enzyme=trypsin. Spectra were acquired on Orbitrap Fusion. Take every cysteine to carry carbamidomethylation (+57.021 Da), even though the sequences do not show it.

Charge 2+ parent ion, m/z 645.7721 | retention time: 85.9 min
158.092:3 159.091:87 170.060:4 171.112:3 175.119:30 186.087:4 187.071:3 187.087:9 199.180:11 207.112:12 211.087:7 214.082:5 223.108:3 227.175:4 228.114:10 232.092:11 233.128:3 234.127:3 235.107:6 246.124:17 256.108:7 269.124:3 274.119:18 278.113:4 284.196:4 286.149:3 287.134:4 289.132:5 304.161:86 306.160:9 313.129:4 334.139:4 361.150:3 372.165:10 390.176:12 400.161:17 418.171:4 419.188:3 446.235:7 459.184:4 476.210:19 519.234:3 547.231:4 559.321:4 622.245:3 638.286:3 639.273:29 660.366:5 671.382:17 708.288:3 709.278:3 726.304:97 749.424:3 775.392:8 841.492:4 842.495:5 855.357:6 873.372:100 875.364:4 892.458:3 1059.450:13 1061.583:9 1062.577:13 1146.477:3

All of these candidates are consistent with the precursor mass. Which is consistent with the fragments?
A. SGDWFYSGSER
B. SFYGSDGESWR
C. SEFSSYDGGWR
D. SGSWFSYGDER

(D)
Matches among the b and y ions: 3 for A, 2 for B, 1 for C and 11 for D.

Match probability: 0.99
Peak identities:
- 158.092: y(1)-NH3
- 159.091: imm(W)
- 175.119: y(1)
- 207.112: int(FS-CO)
- 214.082: b(3)-H2O
- 232.092: b(3)
- 235.107: int(FS)
- 246.124: int(SW-CO)
- 256.108: int(SW-H2O)
- 274.119: int(SW)
- 286.149: y(2)-H2O
- 287.134: y(2)-NH3
- 304.161: y(2)
- 390.176: a(4)
- 400.161: b(4)-H2O
- 418.171: b(4)
- 419.188: y(3)
- 459.184: y(4)-NH3
- 476.210: y(4)
- 547.231: b(5)-H2O
- 622.245: y(5)-NH3
- 639.273: y(5)
- 708.288: y(6)-H2O
- 709.278: y(6)-NH3
- 726.304: y(6)
- 855.357: y(7)-H2O
- 873.372: y(7)
- 1059.450: y(8)
- 1146.477: y(9)